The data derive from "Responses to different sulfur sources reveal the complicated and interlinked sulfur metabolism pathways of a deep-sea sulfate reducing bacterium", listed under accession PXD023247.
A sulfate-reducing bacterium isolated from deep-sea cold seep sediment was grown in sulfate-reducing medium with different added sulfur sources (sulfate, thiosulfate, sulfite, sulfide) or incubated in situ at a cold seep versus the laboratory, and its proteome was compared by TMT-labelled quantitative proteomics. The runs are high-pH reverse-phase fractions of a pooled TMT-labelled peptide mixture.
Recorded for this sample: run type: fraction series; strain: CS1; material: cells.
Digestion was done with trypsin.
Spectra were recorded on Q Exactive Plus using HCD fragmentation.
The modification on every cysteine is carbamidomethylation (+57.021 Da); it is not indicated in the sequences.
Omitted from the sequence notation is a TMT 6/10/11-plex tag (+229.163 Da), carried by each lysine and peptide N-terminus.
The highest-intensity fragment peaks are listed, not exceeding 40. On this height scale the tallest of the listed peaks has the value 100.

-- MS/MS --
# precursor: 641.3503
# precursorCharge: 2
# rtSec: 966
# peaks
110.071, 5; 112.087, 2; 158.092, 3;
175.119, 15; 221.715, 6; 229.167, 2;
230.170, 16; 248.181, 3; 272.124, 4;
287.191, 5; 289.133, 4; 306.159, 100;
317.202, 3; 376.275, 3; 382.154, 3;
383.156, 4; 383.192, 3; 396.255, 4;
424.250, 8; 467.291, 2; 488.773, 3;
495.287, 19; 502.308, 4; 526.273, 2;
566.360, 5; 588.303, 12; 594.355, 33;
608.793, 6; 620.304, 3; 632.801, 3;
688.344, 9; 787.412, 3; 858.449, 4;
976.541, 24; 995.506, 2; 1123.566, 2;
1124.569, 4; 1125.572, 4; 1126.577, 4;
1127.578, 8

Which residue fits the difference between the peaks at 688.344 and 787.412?
The distance between the peaks is 99.068, which fits the residue mass of valine (V), 99.068.

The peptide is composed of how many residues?
The peptide is 10 residues long.

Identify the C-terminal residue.
It is arginine (R).

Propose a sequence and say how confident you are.
1. GHAVPVADMR 99%

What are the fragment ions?
175.119 y1+
306.159 y2+
688.344 y6+
787.412 y7+
858.449 y8+
995.506 y9+
287.191 b1+
424.250 b2+
495.287 b3+
594.355 b4+
976.541 b8+
488.773 b8++
158.092 y1-NH3+
289.133 y2-NH3+
396.255 a2+
467.291 a3+
566.360 a4+
383.192 int. PVAD
110.071 H immonium
112.087 R-NH3 immonium
230.170 whole tag

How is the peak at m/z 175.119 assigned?
The peak at m/z 175.119 belongs to y1+, i.e. the last residue (R), charge 1+.

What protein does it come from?
Chemotaxis protein CheW (DQK91_14080, A0A6P1ZFH2), residues 53 to 62.

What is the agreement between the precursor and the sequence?
The error is -0.1 ppm relative to the theoretical m/z of 641.3504.

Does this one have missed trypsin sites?
None present.